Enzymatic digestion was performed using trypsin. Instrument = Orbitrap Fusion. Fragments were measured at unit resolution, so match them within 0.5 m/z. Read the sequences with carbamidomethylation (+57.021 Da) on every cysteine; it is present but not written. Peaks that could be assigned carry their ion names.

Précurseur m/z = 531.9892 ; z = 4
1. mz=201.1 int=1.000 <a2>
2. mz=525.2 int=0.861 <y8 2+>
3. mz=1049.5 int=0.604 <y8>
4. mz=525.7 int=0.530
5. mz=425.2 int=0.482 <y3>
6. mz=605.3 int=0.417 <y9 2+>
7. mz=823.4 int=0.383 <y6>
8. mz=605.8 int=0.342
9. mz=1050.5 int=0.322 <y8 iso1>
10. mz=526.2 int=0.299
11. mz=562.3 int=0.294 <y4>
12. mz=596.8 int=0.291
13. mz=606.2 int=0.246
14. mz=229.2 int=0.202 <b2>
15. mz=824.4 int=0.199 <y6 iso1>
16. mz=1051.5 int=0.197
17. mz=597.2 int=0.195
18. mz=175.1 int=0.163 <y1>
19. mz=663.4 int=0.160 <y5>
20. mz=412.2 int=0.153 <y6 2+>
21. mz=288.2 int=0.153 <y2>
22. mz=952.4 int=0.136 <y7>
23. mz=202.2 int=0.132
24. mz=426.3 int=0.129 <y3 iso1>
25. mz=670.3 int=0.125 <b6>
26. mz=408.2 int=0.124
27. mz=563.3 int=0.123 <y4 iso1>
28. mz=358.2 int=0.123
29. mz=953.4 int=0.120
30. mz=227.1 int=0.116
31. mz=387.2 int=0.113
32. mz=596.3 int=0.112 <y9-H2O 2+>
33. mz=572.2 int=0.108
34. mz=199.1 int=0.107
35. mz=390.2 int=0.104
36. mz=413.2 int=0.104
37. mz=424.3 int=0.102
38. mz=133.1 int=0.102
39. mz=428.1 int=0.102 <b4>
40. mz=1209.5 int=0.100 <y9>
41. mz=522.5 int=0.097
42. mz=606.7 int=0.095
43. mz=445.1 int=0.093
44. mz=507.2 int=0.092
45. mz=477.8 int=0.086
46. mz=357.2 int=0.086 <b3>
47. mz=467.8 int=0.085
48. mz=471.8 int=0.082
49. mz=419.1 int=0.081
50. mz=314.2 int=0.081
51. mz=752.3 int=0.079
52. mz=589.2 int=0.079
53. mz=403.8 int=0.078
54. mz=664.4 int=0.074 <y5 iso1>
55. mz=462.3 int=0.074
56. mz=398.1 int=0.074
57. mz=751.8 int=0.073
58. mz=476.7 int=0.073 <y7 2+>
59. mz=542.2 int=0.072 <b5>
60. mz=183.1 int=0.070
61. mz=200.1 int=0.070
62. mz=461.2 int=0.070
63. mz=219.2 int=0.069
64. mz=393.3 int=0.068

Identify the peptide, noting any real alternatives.
DLQANQM[+15.9949]VCPECTHHIR
Match confidence: 0.99

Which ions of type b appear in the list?
b2, b3, b4, b5 and b6.

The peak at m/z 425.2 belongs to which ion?
Ion y3 is the peak at m/z 425.2: the last 3 residues (HIR), charge 1+.